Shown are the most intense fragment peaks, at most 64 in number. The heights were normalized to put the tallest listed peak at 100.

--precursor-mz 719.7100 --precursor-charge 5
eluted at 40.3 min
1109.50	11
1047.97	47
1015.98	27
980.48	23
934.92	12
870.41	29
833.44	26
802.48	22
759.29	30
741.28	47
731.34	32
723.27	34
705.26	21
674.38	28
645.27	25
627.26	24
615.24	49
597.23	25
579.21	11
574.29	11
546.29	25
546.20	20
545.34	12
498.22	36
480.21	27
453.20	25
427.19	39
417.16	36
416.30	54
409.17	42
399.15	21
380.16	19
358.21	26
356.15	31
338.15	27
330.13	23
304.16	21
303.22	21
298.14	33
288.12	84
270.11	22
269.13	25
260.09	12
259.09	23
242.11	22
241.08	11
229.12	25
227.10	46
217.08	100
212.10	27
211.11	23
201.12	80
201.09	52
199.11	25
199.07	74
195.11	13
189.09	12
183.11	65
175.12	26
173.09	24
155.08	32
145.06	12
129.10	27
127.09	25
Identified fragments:
303.22: y2+
416.30: y3+
545.34: y4+
674.38: y5+
802.48: y6+
870.41: y14++
934.92: y15++
1047.97: y17++
731.34: y18+++
229.12: b2+
645.27: b6+
129.10: y1-H2O+
1015.98: y17-CH4SO++
211.11: b2-H2O+
298.14: b3-H2O+
427.19: b4-H2O+
498.22: b5-H2O+
627.26: b6-H2O+
201.12: a2+
212.10: int(PGG)
242.11: int(SGP)
260.09: int(SGD)
269.13: int(PGGG)
270.11: int(SEA-H2O)
288.12: int(SEA)
330.13: int(EAE)
417.16: int(SEAE)
453.20: int(PPEE)
Potential peptides:
#1 EVSEAEPGGGSSGDSGPPEESGQEMM(ox)EEKEEIRK (45%)
#2 EVSEAEPGGGSSGDSGPPEESGQEM(ox)MEEKEEIRK (45%)
Protein: Eukaryotic peptide chain release factor GTP-binding subunit ERF3B (GSPT2, Q8IYD1)
Species: Homo sapiens

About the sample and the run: The sample was taken from Homo sapiens. The digest was prepared with trypsin. Fragmentation was done with HCD.